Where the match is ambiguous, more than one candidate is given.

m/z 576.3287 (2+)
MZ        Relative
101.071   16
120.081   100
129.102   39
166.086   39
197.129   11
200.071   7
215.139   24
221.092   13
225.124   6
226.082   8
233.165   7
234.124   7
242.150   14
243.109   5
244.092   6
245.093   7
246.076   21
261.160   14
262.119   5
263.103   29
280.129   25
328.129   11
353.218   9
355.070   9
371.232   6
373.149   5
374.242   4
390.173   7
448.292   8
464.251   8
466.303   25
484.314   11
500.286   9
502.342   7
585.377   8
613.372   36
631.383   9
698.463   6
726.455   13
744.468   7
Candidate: ELKLFLQNF (secure, 99%)
Modified residues: none
Backbone bonds with an ion: 6 of 8
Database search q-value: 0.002
Measured neutral mass: 1150.643 Da
Stretches of unproven order: E1-K3
Assigned peaks: {"y1": 166.09, "y2": 280.13, "b3": 371.23, "b4": 484.31, "b5": 631.38, "b6": 744.47, "y2-H2O": 262.12, "y2-NH3": 263.10, "b2-H2O": 225.12, "b3-H2O": 353.22, "b4-H2O": 466.30, "b5-H2O": 613.37, "b6-H2O": 726.46, "a2": 215.14, "internal LF-CO": 233.17, "internal LQ": 242.15, "internal QN": 243.11, "internal LF": 261.16, "internal LFL": 374.24, "internal LKLF": 502.34, "imm(Q)": 101.07, "imm(F)": 120.08}

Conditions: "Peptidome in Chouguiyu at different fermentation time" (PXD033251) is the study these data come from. The sample was prepared from Siniperca chuatsi. Recorded for this sample: material: fermented fish (Chouguiyu); treatment: spontaneous fermentation; time: 8 days fermentation; extract: peptide extract (0.01 M HCl, ethanol deproteinised). Data were acquired on peptides that had not been treated with a protease. Note that the data were acquired on Q Exactive HF with HCD fragmentation.